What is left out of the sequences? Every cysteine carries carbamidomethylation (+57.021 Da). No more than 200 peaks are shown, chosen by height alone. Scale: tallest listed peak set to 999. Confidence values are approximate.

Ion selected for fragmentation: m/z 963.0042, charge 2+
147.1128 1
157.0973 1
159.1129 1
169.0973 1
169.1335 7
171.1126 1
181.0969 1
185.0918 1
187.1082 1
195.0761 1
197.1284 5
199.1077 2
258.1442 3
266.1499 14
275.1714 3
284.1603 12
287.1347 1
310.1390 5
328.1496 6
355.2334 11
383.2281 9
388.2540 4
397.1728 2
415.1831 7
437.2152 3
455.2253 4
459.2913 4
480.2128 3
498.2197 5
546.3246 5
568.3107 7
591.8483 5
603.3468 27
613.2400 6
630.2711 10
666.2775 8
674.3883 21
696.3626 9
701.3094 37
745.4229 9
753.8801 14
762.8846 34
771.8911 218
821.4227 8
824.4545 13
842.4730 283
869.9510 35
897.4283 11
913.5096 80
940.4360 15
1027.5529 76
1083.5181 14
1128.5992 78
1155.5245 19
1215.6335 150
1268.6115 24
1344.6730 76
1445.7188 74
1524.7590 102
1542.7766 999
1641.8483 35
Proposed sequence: VSPVPTESTNAPAAGSAIQK - 0.99
PTMs: none
Cleavages seen: 18 of 19
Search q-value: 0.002
Taxon: Solanum tuberosum
Precursor neutral mass: 1923.994 Da
Peptide ends: one end was not made by the enzyme
Order taken from the database: V1-S2
Identified fragments: [(147.1128, "y1"), (275.1714, "y2"), (388.2540, "y3"), (459.2913, "y4"), (546.3246, "y5"), (603.3468, "y6"), (674.3883, "y7"), (745.4229, "y8"), (842.4730, "y9"), (913.5096, "y10"), (1027.5529, "y11"), (1128.5992, "y12"), (1215.6335, "y13"), (1344.6730, "y14"), (1445.7188, "y15"), (1542.7766, "y16"), (771.8911, "y16^2"), (1641.8483, "y17"), (821.4227, "y17^2"), (869.9510, "y18^2"), (187.1082, "b2"), (284.1603, "b3"), (383.2281, "b4"), (258.1442, "y2-NH3"), (824.4545, "y9-H2O"), (1524.7590, "y16-H2O"), (762.8846, "y16-H2O^2"), (169.0973, "b2-H2O"), (266.1499, "b3-H2O"), (159.1129, "a2"), (355.2334, "a4"), (157.0973, "SP-CO internal"), (169.1335, "PV-CO internal"), (171.1126, "PT-CO internal"), (181.0969, "PT-H2O internal"), (185.0918, "SP internal"), (197.1284, "PV internal"), (199.1077, "PT internal"), (287.1347, "TNA internal"), (310.1390, "PTE-H2O internal"), (328.1496, "PTE internal"), (415.1831, "PTES internal"), (455.2253, "PAAGSA internal"), (630.2711, "PTESTN internal")]

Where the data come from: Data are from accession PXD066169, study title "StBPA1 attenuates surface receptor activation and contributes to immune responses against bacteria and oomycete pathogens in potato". Sample: Solanum tuberosum. The sample: material: recombinant protein (GST-StBPA) in vitro kinase reaction; treatment: MBP-StBAK1 kinase domain. Enzymatic digestion was performed using trypsin. What were the spectra measured on? Q Exactive.